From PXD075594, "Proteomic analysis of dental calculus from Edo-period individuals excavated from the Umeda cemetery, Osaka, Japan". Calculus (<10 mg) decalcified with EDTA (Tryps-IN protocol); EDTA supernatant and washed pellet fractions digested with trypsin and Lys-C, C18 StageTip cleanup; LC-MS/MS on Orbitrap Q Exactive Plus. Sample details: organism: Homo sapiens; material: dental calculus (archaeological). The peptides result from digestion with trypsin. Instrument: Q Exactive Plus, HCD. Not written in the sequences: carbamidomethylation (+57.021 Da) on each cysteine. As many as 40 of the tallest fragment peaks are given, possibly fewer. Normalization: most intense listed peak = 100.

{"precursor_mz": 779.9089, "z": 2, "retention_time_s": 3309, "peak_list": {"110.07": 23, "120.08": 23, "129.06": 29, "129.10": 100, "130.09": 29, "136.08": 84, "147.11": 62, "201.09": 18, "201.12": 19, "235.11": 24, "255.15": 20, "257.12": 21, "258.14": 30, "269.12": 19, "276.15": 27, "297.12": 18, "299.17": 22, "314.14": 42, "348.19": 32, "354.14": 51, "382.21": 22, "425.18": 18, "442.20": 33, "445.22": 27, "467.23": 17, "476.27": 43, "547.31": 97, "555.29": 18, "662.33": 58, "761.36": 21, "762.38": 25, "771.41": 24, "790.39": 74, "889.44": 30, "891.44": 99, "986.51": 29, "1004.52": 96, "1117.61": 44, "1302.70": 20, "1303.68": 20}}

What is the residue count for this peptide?
Length: 17 residues.

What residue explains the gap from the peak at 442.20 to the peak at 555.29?
gap=113.09; residue=leucine or isoleucine (L/I); residue mass=113.08

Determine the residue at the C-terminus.
Lysine (K)

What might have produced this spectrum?
  GAQGGAILTGADATVEK [99%]

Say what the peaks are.
129.06 is b2, 129.10 is y1-H2O, 130.09 is y1-NH3, 147.11 is y1, 201.12 is int TV, 257.12 is b3, 258.14 is y2-H2O, 276.15 is y2, 297.12 is b4-NH3, 299.17 is int GGAI, 314.14 is b4, 354.14 is b5-NH3, 425.18 is b6-NH3, 442.20 is b6, 476.27 is y4, 547.31 is y5, 555.29 is b7, 662.33 is y6, 790.39 is y8, 891.44 is y9, 986.51 is y10-H2O, 1004.52 is y10, 1117.61 is y11, 1302.70 is y14

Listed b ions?
b2, b3, b4, b6 and b7.

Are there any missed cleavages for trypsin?
The peptide contains none.

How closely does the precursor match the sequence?
Expected m/z 779.9072; deviation +2.2 ppm.

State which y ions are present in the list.
y1, y2, y4, y5, y6, y8, y9, y10, y11 and y14.